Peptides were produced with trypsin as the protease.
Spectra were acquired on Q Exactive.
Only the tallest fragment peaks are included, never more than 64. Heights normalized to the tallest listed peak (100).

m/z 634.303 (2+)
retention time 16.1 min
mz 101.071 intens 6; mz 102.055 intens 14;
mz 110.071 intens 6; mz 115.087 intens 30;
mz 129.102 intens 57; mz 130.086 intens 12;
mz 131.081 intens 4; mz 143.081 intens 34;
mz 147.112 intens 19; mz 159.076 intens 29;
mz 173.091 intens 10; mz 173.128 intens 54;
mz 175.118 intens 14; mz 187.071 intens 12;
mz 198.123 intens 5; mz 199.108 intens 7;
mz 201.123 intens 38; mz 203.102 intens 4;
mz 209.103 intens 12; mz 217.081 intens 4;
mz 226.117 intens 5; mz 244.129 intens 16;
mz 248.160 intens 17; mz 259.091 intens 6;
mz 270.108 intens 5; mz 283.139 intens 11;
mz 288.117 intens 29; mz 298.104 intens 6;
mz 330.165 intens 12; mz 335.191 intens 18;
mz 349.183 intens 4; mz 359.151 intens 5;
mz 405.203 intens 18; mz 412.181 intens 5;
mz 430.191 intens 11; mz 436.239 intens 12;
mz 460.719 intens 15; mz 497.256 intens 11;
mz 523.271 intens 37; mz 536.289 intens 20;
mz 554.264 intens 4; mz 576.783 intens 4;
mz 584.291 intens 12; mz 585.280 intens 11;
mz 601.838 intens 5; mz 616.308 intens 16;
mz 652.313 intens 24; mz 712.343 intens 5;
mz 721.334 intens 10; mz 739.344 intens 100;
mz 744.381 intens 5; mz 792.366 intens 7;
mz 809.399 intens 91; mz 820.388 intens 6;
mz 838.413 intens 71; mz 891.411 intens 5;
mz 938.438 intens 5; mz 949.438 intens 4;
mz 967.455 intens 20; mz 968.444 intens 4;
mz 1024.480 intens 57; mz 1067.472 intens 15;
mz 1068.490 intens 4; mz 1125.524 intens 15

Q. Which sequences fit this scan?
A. AATGEVSESTSTK
Probability: 99%

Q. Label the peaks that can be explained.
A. 102.055 is E immonium, 115.087 is a2, 129.102 is y1-H2O, 130.086 is y1-NH3, 131.081 is TG-CO internal, 143.081 is b2, 147.112 is y1, 159.076 is TG internal, 173.091 is AT internal, 187.071 is GE internal, 217.081 is SE internal, 226.117 is b3-H2O, 244.129 is b3, 248.160 is y2, 270.108 is TGE-H2O internal, 283.139 is b4-H2O, 288.117 is TGE internal, 335.191 is y3, 412.181 is b5-H2O, 430.191 is b5, 436.239 is y4, 523.271 is y5, 554.264 is y11-H2O^2, 652.313 is y6, 721.334 is y7-H2O, 739.344 is y7, 838.413 is y8, 949.438 is y9-H2O, 967.455 is y9, 1024.480 is y10, 1125.524 is y11

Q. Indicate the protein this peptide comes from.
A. Beta-taxilin,Alpha-taxilin,Gamma-taxilin (MEDL_14072, A0A8S3QV05), residues 597 to 609; the same sequence is also encoded elsewhere (other genes: 1).